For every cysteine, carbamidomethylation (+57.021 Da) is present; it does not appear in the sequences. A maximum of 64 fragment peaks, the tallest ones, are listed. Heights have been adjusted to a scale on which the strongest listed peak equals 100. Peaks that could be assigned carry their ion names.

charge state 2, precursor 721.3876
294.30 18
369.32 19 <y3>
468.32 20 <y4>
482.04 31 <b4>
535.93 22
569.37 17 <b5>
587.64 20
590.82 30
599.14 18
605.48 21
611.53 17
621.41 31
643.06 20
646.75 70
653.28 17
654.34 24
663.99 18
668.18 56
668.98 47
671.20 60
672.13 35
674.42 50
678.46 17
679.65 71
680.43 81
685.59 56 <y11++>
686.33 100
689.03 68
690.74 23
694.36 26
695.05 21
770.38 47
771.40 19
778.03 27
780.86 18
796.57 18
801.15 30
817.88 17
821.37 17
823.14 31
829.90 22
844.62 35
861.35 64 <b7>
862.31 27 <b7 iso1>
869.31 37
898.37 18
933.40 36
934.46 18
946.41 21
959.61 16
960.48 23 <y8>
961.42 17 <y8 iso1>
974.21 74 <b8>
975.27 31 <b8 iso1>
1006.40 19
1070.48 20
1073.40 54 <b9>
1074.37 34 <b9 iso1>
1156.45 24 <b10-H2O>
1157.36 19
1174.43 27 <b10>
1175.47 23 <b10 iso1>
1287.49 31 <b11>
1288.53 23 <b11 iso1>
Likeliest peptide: AR(+10.01)EDSEYLVTLK(+8.01)
Reliability: 99%
Modified residues: a heavy SILAC label on R2 and a heavy SILAC label on K12
Molecular formula: C50[13C]12H102N10[15N]6O22
Intensity explained: 29%
Cleavages seen: 8 of 11
Organism: Homo sapiens

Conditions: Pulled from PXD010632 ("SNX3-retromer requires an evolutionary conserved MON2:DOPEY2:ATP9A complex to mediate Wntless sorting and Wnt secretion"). Organism: Homo sapiens. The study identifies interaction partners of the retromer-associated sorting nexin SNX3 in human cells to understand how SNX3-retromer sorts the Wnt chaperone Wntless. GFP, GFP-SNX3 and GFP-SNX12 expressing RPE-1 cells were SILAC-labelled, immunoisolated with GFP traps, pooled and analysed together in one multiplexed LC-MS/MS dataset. SILAC-labelled (light/medium/heavy) RPE-1 cells lysed in NP40 buffer; GFP nanotrap immunoisolation; pooled beads eluted in LDS buffer; SDS-PAGE separation; LC-MS/MS on LTQ Orbitrap Velos. Protease used: trypsin. Recorded with CID fragmentation (instrument: LTQ Orbitrap Velos). Fragment m/z values are accurate only to about 0.5.